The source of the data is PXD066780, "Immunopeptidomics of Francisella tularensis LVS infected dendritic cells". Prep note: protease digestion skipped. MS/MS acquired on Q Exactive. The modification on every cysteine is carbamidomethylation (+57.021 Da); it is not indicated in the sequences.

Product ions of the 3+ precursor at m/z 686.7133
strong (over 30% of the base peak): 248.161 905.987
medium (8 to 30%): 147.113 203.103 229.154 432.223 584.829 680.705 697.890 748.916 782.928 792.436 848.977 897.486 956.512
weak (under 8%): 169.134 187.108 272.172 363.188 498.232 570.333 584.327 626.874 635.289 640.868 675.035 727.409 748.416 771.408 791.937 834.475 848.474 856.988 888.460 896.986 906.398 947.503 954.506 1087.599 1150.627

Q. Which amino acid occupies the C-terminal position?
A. Lysine, K.

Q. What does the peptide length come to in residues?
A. A total of 18 residues.

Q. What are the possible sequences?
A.
1. EVERRLTSPVINTSLDTK (99%)

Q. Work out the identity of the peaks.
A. [(147.113, "y1"), (248.161, "y2"), (363.188, "y3"), (1087.599, "y10"), (584.327, "b10++"), (640.868, "b11++"), (697.890, "b12++"), (748.416, "b13++"), (791.937, "b14++"), (848.474, "b15++"), (905.987, "b16++"), (956.512, "b17++"), (954.506, "b8-NH3"), (1150.627, "b10-NH3"), (782.928, "b14-H2O++"), (896.986, "b16-H2O++"), (947.503, "b17-H2O++"), (680.705, "precursor-H2O+++")]